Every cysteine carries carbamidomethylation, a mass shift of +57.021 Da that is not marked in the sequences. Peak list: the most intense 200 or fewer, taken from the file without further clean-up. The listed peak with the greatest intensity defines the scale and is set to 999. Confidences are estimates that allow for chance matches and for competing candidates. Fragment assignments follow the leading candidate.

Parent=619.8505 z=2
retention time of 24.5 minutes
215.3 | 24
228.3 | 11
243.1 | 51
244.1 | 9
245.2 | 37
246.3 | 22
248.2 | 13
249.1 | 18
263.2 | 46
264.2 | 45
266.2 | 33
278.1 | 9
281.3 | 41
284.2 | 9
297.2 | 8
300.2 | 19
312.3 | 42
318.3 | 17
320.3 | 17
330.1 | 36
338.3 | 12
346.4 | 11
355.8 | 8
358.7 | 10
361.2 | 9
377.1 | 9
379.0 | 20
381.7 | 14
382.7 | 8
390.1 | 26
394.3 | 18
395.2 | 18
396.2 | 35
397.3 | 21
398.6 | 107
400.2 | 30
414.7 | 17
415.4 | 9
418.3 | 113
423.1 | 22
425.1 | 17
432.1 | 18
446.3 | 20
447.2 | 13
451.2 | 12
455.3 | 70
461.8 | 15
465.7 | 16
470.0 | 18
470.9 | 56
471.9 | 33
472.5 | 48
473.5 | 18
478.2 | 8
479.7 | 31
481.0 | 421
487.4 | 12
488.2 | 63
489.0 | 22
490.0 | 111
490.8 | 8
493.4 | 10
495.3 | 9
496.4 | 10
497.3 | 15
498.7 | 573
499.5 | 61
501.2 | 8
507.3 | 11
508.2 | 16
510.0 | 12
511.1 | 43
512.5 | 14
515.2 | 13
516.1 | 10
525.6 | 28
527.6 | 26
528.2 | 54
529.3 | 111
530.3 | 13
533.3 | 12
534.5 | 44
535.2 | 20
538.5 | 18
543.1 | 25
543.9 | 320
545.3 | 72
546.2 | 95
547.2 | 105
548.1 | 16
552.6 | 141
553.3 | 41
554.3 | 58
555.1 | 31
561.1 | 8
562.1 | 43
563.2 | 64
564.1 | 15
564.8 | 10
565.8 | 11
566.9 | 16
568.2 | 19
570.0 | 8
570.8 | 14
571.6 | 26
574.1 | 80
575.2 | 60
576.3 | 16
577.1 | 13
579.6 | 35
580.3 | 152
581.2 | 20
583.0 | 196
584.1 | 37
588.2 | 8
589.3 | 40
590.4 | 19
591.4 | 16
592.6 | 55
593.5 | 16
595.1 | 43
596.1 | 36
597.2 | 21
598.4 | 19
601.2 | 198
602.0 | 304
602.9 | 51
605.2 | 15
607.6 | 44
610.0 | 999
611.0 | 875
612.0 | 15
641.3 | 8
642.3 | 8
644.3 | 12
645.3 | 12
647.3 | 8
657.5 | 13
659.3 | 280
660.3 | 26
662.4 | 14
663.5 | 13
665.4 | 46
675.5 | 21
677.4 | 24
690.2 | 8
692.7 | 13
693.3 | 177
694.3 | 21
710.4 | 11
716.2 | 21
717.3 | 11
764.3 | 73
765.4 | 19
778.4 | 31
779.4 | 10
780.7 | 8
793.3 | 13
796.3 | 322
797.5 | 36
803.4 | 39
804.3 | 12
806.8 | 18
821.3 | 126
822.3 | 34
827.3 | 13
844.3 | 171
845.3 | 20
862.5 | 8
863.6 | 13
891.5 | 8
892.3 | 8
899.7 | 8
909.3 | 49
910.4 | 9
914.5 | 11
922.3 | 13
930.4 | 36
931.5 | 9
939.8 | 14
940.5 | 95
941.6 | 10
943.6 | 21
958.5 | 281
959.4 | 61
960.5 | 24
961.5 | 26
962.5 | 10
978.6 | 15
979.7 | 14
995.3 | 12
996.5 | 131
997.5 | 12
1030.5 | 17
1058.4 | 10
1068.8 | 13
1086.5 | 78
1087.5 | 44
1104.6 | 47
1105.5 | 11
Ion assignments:
- y3 +HQK(+6), 418.3
- y4 +Q, 546.2
- y5 +L, 659.3
- y6 +H, 796.3
- y6^2+, 398.6
- y8 +SL, 996.5
- y8^2+, 498.7
- b2 +LE, 243.1
- b3 +S, 330.1
- b5 +LH, 580.3
- b6 +L, 693.3
- b7 +Q, 821.3
- b8 +H, 958.5
- b9 +Q, 1086.5
- b9^2+, 543.9
- y4-18, 528.2
- y4-17, 529.3
- b7-18, 803.4
- b8-18, 940.5
- y4-17 iso1, 530.3
- b5 iso1, 581.2
- y5 iso1, 660.3
- b6 iso1, 694.3
- b7-18 iso1, 804.3
- b7 iso1, 822.3
- b8-18 iso1, 941.6
- b8 iso1, 959.4
- y8 iso1, 997.5
- b9 iso1, 1087.5
Candidate: LESLHLQHQK(+6) (prob. 0.99)
Modified residues: a heavy SILAC label on K10; Theoretical neutral mass: 1237.6874 Da; Precursor error: -0.8 ppm; Explained intensity: 32%; Organism: Mus musculus

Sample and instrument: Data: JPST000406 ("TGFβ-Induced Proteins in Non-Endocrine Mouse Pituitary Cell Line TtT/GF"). Sample origin: Mus musculus. The sample: strain: TtT/GF; material: cultured cells; silac mix: vehicle (light) and SB431542 TGFβ receptor I inhibitor (heavy); fraction: fraction 16. The enzyme used for digestion was trypsin. The mass spectrometer used for acquisition was LTQ Orbitrap. The fragment scans are low resolution (about ±0.5 m/z).